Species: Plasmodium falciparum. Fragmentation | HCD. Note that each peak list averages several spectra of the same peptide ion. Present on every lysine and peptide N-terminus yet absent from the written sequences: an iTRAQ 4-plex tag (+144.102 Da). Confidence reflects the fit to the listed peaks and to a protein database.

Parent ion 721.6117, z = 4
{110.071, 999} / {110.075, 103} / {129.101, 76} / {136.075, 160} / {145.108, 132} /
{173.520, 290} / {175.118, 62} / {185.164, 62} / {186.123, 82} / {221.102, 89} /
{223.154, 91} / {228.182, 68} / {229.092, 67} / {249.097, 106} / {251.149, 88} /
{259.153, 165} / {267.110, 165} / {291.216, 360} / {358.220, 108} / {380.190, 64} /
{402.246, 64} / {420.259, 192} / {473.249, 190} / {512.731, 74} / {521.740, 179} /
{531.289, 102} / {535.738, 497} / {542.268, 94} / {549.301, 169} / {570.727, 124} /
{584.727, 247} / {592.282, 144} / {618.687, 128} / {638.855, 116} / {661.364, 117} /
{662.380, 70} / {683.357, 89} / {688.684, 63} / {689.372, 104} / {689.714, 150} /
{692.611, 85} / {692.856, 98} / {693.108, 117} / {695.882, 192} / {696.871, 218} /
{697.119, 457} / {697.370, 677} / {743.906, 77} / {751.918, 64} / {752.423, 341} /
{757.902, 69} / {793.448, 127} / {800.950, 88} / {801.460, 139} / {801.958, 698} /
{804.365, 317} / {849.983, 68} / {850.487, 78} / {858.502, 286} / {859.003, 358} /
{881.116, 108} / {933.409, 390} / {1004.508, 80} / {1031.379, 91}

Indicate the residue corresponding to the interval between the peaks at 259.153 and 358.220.
Spacing 99.067 -> valine (V), residue mass 99.068.

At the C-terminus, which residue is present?
It is lysine (K).

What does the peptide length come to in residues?
Residue count: 20.

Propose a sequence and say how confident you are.
NVDS[+79.9663]FDEHIVINKNNNIEEK
Posterior probability: 99%

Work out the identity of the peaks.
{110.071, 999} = imm. H / {110.075, 103} = n/a / {129.101, 76} = n/a / {136.075, 160} = n/a / {145.108, 132} = intact tag /
{173.520, 290} = n/a / {175.118, 62} = n/a / {185.164, 62} = n/a / {186.123, 82} = n/a / {221.102, 89} = n/a /
{223.154, 91} = HI-CO internal / {228.182, 68} = n/a / {229.092, 67} = NN internal / {249.097, 106} = EH-H2O internal / {251.149, 88} = HI internal /
{259.153, 165} = b1 / {267.110, 165} = EH internal / {291.216, 360} = y1 / {358.220, 108} = b2 / {380.190, 64} = EHI internal /
{402.246, 64} = y2-H2O / {420.259, 192} = y2 / {473.249, 190} = b3 / {512.731, 74} = n/a / {521.740, 179} = n/a /
{531.289, 102} = y3-H2O / {535.738, 497} = b8-H3PO4++ / {542.268, 94} = b4-H3PO4 / {549.301, 169} = y3 / {570.727, 124} = n/a /
{584.727, 247} = b8++ / {592.282, 144} = b9-H3PO4++ / {618.687, 128} = n/a / {638.855, 116} = y8++ / {661.364, 117} = y14+++ /
{662.380, 70} = y4 / {683.357, 89} = n/a / {688.684, 63} = n/a / {689.372, 104} = n/a / {689.714, 150} = n/a /
{692.611, 85} = n/a / {692.856, 98} = n/a / {693.108, 117} = n/a / {695.882, 192} = y9++ / {696.871, 218} = n/a /
{697.119, 457} = precursor-H3PO4++++ / {697.370, 677} = precursor-H3PO4++++ M+1 / {743.906, 77} = y10-NH3++ / {751.918, 64} = n/a / {752.423, 341} = y10++ /
{757.902, 69} = n/a / {793.448, 127} = y11-NH3++ / {800.950, 88} = n/a / {801.460, 139} = n/a / {801.958, 698} = y11++ /
{804.365, 317} = b12++ / {849.983, 68} = y12-NH3++ / {850.487, 78} = y12-NH3++ M+1 / {858.502, 286} = y12++ / {859.003, 358} = y12++ M+1 /
{881.116, 108} = n/a / {933.409, 390} = b7-H3PO4 / {1004.508, 80} = y7 / {1031.379, 91} = b7

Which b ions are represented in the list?
b1, b2, b3, b7, b8 and b12.